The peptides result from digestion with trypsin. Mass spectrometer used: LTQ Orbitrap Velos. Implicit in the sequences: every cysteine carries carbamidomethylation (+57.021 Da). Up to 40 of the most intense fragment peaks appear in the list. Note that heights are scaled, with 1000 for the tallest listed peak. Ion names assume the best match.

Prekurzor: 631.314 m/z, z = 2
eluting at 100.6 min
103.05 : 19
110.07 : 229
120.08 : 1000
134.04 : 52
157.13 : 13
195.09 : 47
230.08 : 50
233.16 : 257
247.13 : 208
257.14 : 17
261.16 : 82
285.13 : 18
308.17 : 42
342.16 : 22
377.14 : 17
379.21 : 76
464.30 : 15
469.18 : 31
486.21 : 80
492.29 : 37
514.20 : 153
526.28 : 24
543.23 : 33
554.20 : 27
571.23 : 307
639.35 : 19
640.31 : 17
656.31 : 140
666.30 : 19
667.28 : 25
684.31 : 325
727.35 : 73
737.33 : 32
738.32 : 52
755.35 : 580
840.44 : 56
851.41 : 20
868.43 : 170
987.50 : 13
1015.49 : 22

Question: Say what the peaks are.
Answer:
- 134.04: y1 +D
- 247.13: y2 +L
- 230.08: b2 +DN
- 377.14: b3 +F
- 514.20: b4 +H
- 571.23: b5 +G
- 684.31: b6 +L
- 755.35: b7 +A
- 868.43: b8 +I
- 1015.49: b9 +F
- 554.20: b5-NH3
- 666.30: b6-H2O
- 667.28: b6-NH3
- 737.33: b7-H2O
- 738.32: b7-NH3
- 851.41: b8-NH3
- 486.21: a4
- 543.23: a5
- 656.31: a6
- 727.35: a7
- 840.44: a8
- 987.50: a9
- 195.09: internal HG
- 233.16: internal IF-CO
- 257.14: internal FH-CO
- 261.16: internal IF
- 285.13: internal FH
- 308.17: internal HGL
- 342.16: internal FHG
- 379.21: internal HGLA
- 110.07: imm H
- 120.08: imm F

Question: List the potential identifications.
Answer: DNFHGLAIFLD, probability 99%